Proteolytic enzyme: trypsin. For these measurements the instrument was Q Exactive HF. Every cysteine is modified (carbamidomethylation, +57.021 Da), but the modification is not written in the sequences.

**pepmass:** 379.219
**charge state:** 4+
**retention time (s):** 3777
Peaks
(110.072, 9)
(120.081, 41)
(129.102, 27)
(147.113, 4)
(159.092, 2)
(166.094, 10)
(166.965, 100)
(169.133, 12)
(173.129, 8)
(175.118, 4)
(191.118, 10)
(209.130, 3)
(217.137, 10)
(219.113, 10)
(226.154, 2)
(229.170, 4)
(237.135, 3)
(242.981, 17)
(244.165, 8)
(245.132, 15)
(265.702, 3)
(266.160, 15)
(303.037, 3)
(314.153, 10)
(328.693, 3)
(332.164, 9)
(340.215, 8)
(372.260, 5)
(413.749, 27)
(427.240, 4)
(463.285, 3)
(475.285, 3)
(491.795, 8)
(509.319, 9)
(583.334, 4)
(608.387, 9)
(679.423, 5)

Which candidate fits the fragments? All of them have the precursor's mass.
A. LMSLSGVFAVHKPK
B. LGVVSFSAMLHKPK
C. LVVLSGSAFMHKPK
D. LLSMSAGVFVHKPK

A, sequence LMSLSGVFAVHKPK.

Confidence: 0.99
What each peak is:
- immonium H, 110.072
- immonium F, 120.081
- y1-H2O, 129.102
- y1, 147.113
- internal FA-CO, 191.118
- a2, 217.137
- internal FA, 219.113
- y2-H2O, 226.154
- internal VH, 237.135
- y2, 244.165
- b2, 245.132
- internal HK, 266.160
- b3-H2O, 314.153
- b3, 332.164
- y6++, 340.215
- y3, 372.260
- y7++, 413.749
- b4-H2O, 427.240
- y8++, 463.285
- y9++, 491.795
- y4, 509.319
- y11-NH3++, 583.334
- y5, 608.387
- y6, 679.423